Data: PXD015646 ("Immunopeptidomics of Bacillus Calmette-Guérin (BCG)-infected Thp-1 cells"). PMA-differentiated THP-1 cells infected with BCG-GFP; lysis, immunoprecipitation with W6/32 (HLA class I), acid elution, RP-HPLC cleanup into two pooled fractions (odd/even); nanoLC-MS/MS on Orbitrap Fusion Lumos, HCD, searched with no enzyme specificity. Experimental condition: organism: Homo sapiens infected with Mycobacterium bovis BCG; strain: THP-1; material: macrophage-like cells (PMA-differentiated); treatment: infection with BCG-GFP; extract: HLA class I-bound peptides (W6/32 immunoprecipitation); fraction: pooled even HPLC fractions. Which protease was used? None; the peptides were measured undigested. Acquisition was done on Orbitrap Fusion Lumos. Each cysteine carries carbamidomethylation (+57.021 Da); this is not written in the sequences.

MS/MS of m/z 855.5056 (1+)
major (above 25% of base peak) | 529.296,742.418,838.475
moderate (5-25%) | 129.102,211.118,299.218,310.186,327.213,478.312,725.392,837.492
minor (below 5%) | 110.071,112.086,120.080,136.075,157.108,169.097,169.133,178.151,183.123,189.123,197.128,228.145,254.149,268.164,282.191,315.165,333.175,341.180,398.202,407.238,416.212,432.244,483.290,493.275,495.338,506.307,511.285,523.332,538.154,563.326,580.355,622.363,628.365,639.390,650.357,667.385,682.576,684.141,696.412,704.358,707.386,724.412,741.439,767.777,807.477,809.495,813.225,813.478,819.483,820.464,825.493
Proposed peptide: RAVPVGSGL (99%)
Mods: none | Elemental formula: C37H66N12O11 | Intensity explained: 55% | Backbone bonds with an ion: 7 of 8 | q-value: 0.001 | Precursor neutral mass: 854.498 Da | Order not shown by the fragments: R1-A2
Ion assignments: 112.086 [R-NH3 immonium], 169.133 [internal-VP-CO], 189.123 [y2], 197.128 [internal-VP], 228.145 [b2], 254.149 [internal-PVG], 268.164 [internal-AVP], 299.218 [a3], 315.165 [y4-H2O], 327.213 [b3], 333.175 [y4], 341.180 [internal-PVGS], 398.202 [internal-PVGSG], 407.238 [b4-NH3], 432.244 [y5], 495.338 [a5], 506.307 [b5-NH3], 511.285 [y6-H2O], 523.332 [b5], 529.296 [y6], 563.326 [b6-NH3], 580.355 [b6], 628.365 [y7], 639.390 [a7], 650.357 [b7-NH3], 667.385 [b7], 696.412 [a8], 707.386 [b8-NH3], 724.412 [b8], 837.492 [parent-H2O], 838.475 [parent-NH3]